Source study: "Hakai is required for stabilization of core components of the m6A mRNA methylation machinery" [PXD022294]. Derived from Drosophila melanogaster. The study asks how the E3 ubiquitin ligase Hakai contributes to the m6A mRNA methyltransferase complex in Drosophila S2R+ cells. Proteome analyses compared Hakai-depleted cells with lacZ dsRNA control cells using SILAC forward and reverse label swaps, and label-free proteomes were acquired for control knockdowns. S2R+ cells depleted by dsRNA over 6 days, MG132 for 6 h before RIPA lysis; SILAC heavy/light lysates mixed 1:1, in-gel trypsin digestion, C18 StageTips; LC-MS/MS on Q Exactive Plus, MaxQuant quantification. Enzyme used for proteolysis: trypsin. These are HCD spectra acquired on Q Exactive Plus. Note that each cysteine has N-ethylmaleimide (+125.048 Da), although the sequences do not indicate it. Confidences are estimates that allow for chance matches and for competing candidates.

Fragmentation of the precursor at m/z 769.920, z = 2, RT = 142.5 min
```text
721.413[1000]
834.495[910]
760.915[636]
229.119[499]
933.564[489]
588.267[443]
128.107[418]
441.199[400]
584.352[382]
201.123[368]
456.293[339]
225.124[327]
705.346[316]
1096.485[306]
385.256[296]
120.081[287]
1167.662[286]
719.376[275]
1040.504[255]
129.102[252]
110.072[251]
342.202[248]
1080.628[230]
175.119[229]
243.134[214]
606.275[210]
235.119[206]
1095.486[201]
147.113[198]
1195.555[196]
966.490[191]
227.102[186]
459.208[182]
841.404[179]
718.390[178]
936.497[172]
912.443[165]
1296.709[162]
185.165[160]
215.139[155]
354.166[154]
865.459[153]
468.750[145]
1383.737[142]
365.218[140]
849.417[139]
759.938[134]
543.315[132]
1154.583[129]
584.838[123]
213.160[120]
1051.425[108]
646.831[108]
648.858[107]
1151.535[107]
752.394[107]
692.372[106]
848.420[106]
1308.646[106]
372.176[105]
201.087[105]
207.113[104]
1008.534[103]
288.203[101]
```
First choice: (+42.01)-LSESFVIHQAPIR (fairly high, 90%)
PTMs: acetylation on the N-terminus | Intensity explained: 61% | Source protein: UDP-glucose:glycoprotein glucosyltransferase (Uggt, Q09332) | Location: 505-517 | Observed mass: 1537.825 Da | Order taken from the database: none
Peak labels:
mz,ion
175.119,y1
288.203,y2
385.256,y3
456.293,y4
584.352,y5
721.413,y6
834.495,y7
933.564,y8
1080.628,y9
1167.662,y10
1296.709,y11
648.858,y11++
1383.737,y12
692.372,y12++
243.134,b2
372.176,b3
459.208,b4
606.275,b5
705.346,b6
1154.583,b10
225.124,b2-H2O
354.166,b3-H2O
441.199,b4-H2O
588.267,b5-H2O
128.107,a1
215.139,a2
760.915,prec-H2O++
185.165,int VI-CO
213.160,int VI
110.072,imm H
120.081,imm F